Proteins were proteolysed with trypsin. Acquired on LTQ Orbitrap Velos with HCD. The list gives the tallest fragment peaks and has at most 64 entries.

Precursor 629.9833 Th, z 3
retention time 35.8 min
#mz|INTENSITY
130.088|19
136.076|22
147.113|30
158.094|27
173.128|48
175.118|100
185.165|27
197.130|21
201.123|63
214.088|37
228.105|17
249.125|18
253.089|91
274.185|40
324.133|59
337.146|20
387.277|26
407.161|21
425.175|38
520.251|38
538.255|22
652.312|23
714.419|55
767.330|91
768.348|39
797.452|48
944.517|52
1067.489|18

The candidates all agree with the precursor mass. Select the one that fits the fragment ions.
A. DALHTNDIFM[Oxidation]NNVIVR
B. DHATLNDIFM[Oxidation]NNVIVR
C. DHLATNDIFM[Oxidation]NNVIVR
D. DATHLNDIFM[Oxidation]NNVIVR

Select B (DHATLNDIFM[Oxidation]NNVIVR). The b and y ion matches total 7 for A, 10 for B, 8 for C and 8 for D.

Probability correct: 99%
Fragment matches: {"y1": 175.118, "b7": 767.330, "b2": 253.089, "b3": 324.133, "y6": 714.419, "y7-CH4SO": 797.452, "y2": 274.185, "b4": 425.175, "b5-H2O": 520.251, "y1-NH3": 158.094, "y3": 387.277, "b6": 652.312, "b5": 538.255, "b4-H2O": 407.161}